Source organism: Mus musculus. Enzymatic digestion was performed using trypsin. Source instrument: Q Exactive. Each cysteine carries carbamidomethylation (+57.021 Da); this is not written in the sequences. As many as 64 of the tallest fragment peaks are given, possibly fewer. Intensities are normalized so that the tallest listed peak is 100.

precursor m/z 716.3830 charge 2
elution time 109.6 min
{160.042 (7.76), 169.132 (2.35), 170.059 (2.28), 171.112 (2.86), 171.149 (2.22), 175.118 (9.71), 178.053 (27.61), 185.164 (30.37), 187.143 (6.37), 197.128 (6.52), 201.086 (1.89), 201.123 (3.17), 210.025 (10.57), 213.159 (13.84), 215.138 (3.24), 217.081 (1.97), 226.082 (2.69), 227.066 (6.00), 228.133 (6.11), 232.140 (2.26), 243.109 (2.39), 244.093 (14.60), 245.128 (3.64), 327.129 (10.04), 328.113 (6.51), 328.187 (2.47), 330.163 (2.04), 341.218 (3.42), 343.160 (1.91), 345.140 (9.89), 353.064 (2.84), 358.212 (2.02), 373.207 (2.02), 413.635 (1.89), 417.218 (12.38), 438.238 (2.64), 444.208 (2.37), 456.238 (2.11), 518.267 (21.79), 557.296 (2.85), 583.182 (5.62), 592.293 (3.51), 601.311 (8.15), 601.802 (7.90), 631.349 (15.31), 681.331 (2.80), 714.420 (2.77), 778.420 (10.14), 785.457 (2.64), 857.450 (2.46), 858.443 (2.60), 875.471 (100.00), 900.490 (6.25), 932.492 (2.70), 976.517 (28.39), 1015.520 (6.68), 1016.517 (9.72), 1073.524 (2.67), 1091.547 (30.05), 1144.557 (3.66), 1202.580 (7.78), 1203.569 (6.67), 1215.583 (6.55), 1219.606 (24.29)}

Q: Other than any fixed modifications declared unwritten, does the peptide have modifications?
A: No reportable modification.

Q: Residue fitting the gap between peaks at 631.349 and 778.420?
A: The distance between the peaks is 147.071, which fits the residue mass of phenylalanine (F), 147.068.

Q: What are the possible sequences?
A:
1. LVQDTPFLTGQGR (99%)

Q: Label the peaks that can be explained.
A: 175.118 = y1, 185.164 = a2, 187.143 = internal-LT-CO, 197.128 = internal-LT-H2O, 213.159 = b2, 215.138 = internal-LT, 217.081 = internal-DT, 228.133 = internal-VQ, 232.140 = y2, 243.109 = internal-GQG, 244.093 = internal-QD, 245.128 = internal-PF, 327.129 = internal-QDT-H2O, 341.218 = b3, 343.160 = internal-VQD, 345.140 = internal-QDT, 358.212 = internal-PFL, 417.218 = y4, 438.238 = y8++, 444.208 = internal-VQDT, 518.267 = y5, 557.296 = b5, 631.349 = y6, 778.420 = y7, 858.443 = y8-NH3, 875.471 = y8, 976.517 = y9, 1073.524 = y10-H2O, 1091.547 = y10, 1202.580 = y11-NH3, 1219.606 = y11

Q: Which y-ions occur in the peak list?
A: y1, y2, y4, y5, y6, y7, y8, y9, y10 and y11.